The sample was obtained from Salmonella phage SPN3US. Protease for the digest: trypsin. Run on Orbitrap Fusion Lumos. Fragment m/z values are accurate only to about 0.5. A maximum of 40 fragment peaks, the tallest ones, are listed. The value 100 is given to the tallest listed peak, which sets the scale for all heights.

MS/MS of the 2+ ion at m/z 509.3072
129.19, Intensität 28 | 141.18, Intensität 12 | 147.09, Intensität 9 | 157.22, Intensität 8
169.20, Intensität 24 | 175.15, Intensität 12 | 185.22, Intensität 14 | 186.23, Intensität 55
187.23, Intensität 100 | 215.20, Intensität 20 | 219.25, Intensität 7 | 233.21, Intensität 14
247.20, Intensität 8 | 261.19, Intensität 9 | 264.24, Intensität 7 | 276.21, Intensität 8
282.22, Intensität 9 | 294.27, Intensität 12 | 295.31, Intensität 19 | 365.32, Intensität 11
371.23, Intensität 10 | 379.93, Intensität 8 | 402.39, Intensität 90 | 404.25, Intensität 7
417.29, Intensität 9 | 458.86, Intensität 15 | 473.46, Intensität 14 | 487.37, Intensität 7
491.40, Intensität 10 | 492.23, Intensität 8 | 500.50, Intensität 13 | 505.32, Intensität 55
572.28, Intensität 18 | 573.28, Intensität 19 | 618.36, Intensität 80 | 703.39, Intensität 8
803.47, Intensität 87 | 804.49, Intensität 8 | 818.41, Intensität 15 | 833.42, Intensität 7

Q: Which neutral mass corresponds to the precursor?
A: The expression (m/z − 1.00728) × 2 evaluates to 1016.600 Da.

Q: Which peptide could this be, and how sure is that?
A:
  TIK(+57.02)ITQTR, 90%

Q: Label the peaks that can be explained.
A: 157.22 y1-H2O, 175.15 y1, 187.23 a2, 215.20 b2, 276.21 y2, 402.39 y6++, 404.25 y3, 458.86 y7++, 487.37 y4-H2O, 500.50 parent-H2O++, 505.32 y4, 618.36 y5, 803.47 y6, 804.49 y6 isotope

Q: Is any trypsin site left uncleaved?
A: Count: 0.

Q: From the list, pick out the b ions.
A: b2.

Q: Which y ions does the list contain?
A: y1, y2, y3, y4, y5, y6 and y7.